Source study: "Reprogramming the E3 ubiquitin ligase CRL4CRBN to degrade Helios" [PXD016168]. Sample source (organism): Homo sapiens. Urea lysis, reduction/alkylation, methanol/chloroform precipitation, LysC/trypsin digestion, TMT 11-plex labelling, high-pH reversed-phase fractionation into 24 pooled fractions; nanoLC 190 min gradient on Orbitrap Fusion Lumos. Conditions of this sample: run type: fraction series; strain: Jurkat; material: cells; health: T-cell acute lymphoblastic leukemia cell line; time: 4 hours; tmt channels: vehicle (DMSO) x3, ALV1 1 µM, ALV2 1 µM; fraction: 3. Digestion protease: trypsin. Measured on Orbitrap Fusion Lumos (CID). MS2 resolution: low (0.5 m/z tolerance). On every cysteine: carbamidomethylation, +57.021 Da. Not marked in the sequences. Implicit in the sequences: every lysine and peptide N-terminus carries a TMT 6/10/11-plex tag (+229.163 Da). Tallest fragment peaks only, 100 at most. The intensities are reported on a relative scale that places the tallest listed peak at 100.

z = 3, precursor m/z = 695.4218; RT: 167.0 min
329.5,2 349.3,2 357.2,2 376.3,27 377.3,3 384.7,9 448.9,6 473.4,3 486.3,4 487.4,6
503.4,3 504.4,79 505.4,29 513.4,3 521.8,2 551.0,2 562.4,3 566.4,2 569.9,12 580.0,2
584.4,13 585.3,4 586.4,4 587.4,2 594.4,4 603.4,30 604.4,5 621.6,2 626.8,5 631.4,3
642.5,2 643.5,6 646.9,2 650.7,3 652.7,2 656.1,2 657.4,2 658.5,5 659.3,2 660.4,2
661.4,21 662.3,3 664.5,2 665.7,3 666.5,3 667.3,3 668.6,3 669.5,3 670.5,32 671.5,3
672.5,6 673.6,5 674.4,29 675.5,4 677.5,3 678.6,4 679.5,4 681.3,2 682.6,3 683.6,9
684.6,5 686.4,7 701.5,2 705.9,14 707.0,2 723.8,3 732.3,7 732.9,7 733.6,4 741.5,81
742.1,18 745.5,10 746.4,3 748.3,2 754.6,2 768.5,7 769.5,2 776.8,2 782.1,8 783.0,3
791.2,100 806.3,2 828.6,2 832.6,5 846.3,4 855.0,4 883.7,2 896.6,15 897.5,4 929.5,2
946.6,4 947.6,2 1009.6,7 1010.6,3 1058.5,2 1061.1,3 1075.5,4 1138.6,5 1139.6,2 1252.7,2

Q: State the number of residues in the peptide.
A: The peptide is 16 residues long.

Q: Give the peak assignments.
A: 376.3 is y1 +K, 504.4 is y2 +Q, 603.4 is y3 +V, 674.4 is y4 +A, 745.5 is y5 +A, 832.6 is y6 +S, 946.6 is y7 +N, 513.4 is b3 +AVL, 584.4 is b4 +A, 768.5 is b6 +LA, 384.7 is b6^2+, 896.6 is b7 +Q, 1009.6 is b8 +I, 1138.6 is b9 +E, 569.9 is b9^2+, 1252.7 is b10 +N, 670.5 is b11^2+ +S, 705.9 is b12^2+ +A, 741.5 is b13^2+ +A, 791.2 is b14^2+ +V, 486.3 is y2-18, 657.4 is y4-17, 929.5 is y7-17, 566.4 is b4-18, 679.5 is b5-18, 661.4 is b11-18^2+, 377.3 is y1 iso1, 585.3 is b4 iso1, 604.4 is y3 iso1, 675.5 is y4 iso1, 746.4 is y5 iso1, 769.5 is b6 iso1, 897.5 is b7 iso1, 947.6 is y7 iso1, 1010.6 is b8 iso1, 1139.6 is b9 iso1

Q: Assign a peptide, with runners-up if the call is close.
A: AVLALAQIENSAAVQK (confidence 99%)

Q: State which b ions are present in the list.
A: b3, b4, b6, b7, b8, b9, b10, b11, b12, b13 and b14.

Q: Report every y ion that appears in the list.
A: y1, y2, y3, y4, y5, y6 and y7.

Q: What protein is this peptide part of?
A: Guanylate-binding protein 1 (GBP1, P32455), residues 315 to 330; it is shared, with other genes numbering 1.

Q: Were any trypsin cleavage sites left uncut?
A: It has none.